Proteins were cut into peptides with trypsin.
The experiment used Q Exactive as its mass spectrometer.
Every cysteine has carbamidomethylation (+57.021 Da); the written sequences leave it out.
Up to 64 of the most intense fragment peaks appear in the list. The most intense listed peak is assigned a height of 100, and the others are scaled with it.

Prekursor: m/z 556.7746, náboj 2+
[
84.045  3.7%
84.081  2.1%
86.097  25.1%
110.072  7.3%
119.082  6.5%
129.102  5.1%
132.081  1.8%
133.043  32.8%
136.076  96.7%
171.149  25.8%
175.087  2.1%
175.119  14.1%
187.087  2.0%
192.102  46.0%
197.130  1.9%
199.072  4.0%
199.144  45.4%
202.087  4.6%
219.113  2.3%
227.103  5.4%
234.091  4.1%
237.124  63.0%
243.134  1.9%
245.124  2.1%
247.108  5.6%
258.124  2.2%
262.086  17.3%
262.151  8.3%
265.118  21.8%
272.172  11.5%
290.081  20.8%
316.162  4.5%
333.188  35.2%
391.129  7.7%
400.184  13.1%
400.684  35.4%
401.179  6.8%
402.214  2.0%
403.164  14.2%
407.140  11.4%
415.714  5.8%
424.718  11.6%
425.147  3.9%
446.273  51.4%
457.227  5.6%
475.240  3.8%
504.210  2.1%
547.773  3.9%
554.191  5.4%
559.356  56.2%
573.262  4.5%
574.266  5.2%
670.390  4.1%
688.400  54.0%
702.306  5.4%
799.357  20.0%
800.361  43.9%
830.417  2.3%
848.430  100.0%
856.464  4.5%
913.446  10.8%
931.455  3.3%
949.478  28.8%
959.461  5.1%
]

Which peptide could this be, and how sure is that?
YTCEIIASR
How sure: 99%
Other possibilities: nothing close

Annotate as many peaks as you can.
imm(E-H2O)	84.05
imm(L/I)	86.10
imm(C(cam))	133.04
imm(Y)	136.08
y1	175.12
int TC-CO	234.09
a2	237.12
int EI	243.13
y2-NH3	245.12
b2-H2O	247.11
int TC	262.09
y2	262.15
b2	265.12
int CE	290.08
y3-NH3	316.16
y3	333.19
int TCE	391.13
int CEI	403.16
b3-H2O	407.14
y7-H2O^2	415.71
y7^2	424.72
b3	425.15
y4	446.27
y8^2	475.24
int TCEI	504.21
precursor-H2O^2	547.77
b4	554.19
y5	559.36
y6-H2O	670.39
y6	688.40
y7-H2O	830.42
y7	848.43
y8	949.48

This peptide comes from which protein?
Uncharacterized protein (GPY51_07935, A0A6L9JPZ0), residues 108 to 116.

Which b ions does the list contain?
b2, b3 and b4.